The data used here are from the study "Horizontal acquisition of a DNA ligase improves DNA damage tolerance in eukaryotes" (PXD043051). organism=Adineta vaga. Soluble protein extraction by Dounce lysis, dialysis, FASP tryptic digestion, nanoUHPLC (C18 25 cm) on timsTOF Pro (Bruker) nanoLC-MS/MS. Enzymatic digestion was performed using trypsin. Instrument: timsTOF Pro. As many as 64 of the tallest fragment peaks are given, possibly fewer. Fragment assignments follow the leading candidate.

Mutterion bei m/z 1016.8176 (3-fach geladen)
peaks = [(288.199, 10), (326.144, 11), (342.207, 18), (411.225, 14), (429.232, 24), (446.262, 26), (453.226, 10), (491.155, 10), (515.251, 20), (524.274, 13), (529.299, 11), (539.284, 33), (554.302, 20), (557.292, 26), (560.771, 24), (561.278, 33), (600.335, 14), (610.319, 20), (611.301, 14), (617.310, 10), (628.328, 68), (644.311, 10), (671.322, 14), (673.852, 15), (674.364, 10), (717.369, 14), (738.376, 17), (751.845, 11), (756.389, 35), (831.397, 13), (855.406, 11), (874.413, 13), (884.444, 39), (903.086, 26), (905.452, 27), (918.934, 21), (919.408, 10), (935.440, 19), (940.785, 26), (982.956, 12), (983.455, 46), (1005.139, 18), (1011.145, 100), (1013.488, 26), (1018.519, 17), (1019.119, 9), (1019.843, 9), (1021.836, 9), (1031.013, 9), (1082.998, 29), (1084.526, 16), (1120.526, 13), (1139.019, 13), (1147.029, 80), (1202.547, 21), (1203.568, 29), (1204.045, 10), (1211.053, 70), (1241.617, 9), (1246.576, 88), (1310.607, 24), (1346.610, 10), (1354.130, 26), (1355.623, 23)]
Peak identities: 288.199 [y2]; 554.302 [y4]; 717.369 [y5]; 905.452 [y7]; 453.226 [y7^2+]; 1120.526 [y9]; 560.771 [y9^2+]; 617.310 [y10^2+]; 673.852 [y11^2+]; 918.934 [y15^2+]; 982.956 [y16^2+]; 1082.998 [y18^2+]; 1147.029 [y19^2+]; 1354.130 [y23^2+]; 903.086 [y23^3+]; 342.207 [b3]; 756.389 [b7]; 884.444 [b8]; 1013.488 [b9]; 1084.526 [b10]; 738.376 [b7-18]; 1011.145 [prec-17^3+]; 429.232 [int SDLL]; 491.155 [int QC[+57.0215]SD]; 561.278 [y9^2+ isotope]
Best candidate: LDLNQATQEAQQC[+57.0215]SDLLSQSTYHEIR
Probability: 0.99
Other possibilities: none found
Formula: C126H202N38O48S | Monoisotopic mass: 3047.4254 Da | Error: +1.8 ppm | Matched intensity: 44% | Backbone bonds with an ion: 13 of 25 | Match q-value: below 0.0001